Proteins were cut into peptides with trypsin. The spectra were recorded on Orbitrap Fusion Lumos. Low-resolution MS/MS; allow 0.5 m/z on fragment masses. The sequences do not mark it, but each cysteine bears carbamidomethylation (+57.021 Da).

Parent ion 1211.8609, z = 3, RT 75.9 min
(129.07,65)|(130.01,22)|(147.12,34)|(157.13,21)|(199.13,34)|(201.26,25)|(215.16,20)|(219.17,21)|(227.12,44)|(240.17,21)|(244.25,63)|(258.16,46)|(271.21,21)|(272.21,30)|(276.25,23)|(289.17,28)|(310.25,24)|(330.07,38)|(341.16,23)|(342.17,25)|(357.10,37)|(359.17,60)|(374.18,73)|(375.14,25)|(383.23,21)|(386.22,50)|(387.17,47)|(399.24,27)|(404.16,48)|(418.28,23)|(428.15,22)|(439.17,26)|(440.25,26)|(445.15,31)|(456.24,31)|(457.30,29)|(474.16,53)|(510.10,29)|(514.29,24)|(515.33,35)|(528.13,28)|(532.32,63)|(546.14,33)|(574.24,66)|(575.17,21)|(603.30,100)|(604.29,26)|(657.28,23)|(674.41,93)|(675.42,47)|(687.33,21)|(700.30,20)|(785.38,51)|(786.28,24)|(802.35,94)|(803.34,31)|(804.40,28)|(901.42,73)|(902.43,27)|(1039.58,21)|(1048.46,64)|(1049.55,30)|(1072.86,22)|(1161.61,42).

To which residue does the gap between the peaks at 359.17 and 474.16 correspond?
The gap amounts to 114.99; the matching residue is aspartate (D) at residue mass 115.03.

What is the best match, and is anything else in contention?
SGVDDPEM(ox)AEIAEECKQECYDLFVQAAQQEK - firm

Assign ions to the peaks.
129.07 = y1-H2O+, 147.12 = y1+, 244.25 = b3+, 276.25 = y2+, 341.16 = b4-H2O+, 359.17 = b4+, 404.16 = y3+, 474.16 = b5+, 514.29 = y4-H2O+, 532.32 = y4+, 603.30 = y5+, 604.29 = y5+ 13C, 657.28 = y6-NH3+, 674.41 = y6+, 675.42 = y6+ 13C, 700.30 = b7+, 802.35 = y7+, 803.34 = y7+ 13C, 901.42 = y8+, 902.43 = y8+ 13C, 1048.46 = y9+, 1049.55 = y9+ 13C, 1072.86 = y17++, 1161.61 = y10+